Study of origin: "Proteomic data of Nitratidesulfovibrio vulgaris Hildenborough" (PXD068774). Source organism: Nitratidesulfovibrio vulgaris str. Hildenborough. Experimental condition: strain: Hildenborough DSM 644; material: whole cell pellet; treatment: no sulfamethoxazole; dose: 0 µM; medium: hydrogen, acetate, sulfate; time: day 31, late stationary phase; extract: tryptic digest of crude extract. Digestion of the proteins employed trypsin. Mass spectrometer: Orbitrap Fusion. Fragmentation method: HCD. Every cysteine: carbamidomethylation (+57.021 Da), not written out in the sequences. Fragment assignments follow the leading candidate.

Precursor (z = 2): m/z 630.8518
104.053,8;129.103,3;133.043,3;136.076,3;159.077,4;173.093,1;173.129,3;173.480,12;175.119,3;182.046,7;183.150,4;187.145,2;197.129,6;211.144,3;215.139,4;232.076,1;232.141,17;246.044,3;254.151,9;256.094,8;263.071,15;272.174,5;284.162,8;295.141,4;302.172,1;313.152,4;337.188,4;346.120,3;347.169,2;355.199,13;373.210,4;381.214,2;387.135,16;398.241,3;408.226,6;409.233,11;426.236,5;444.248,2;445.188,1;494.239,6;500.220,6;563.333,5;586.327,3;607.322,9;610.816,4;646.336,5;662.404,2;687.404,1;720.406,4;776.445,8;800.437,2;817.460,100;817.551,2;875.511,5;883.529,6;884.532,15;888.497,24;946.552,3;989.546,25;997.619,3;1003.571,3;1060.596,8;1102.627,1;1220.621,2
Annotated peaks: y1 175.119; y2 232.141; y3 347.169; y4 494.239; y5 607.322; y6 720.406; y7 817.460; y7²⁺ 409.233; y8 888.497; y9 989.546; y10 1102.627; b2 159.077; b4 373.210; b5 444.248; y7-NH3 800.437; y11-H2O²⁺ 586.327; b3-H2O 254.151; b4-H2O 355.199; b5-H2O 426.236; int TA 173.093; int PI-CO 183.150; int LT-CO 187.145; int LT-H2O 197.129; int PI 211.144; int LT 215.139; int SLT-H2O 284.162; int SLT 302.172
Candidates:
- ASLTAPILFDGR	99%
Theoretical neutral mass: 1259.6874 Da
Bonds covered: 10 of 11
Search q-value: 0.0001
Source protein: UDP-glucose 6-dehydrogenase (ugd, Q72AT3)
Location: 410-421
Taxon: Nitratidesulfovibrio vulgaris